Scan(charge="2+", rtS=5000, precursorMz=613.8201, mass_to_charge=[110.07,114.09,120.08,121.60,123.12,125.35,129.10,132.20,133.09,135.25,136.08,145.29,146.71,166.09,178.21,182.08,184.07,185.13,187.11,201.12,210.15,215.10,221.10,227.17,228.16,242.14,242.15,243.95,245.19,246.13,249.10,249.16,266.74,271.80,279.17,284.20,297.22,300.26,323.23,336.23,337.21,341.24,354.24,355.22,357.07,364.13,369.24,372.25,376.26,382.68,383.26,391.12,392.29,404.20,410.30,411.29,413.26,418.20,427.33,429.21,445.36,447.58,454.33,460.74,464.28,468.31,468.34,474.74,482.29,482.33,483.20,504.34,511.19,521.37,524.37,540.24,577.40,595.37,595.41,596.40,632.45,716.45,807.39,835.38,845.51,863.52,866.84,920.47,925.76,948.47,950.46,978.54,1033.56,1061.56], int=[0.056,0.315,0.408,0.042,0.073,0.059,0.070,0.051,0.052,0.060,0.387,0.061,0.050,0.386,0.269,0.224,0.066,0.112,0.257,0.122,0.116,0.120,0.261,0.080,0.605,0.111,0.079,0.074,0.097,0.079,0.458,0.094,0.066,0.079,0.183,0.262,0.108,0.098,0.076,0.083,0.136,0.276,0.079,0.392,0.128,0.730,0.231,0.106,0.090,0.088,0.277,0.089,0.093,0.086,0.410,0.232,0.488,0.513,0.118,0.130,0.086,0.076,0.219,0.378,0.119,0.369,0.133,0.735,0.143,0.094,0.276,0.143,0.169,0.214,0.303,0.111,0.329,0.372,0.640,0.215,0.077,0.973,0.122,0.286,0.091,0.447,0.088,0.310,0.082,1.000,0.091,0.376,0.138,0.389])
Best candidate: [-17.0265]-QHDFPRALIF (confidence 99%)
Monoisotopic mass: 1225.6244 Da
Mass error: +1.0 ppm
Explained intensity: 40%
Backbone bonds with an ion: 7 of 9
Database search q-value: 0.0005
Organism: Homo sapiens
Order not shown by the fragments: Q1-H2, P5-R6
Ion assignments: 110.07 H immonium; 120.08 F immonium; 166.09 y(1); 221.10 a(2); 249.10 b(2); 279.17 y(2); 364.13 b(3); 382.68 b(6)^2+; 418.20 b(7)^2+; 474.74 b(8)^2+; 483.20 a(4); 511.19 b(4); 716.45 y(6); 807.39 a(7); 835.38 b(7); 863.52 y(7); 920.47 a(8); 948.47 b(8); 978.54 y(8); 1033.56 a(9); 1061.56 b(9)

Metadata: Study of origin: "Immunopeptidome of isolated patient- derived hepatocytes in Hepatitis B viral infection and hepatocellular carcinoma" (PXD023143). The analysed material came from Homo sapiens. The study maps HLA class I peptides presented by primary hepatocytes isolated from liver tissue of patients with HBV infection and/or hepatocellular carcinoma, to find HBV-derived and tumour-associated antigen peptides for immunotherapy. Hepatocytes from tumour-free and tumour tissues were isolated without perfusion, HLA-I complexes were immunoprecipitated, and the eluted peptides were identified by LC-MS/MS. Experimental condition: extract: HLA-I bound peptides (immunoprecipitation). The experiment did not involve protease digestion of the sample. The instrument was Orbitrap Fusion Lumos, and the fragmentation method was HCD.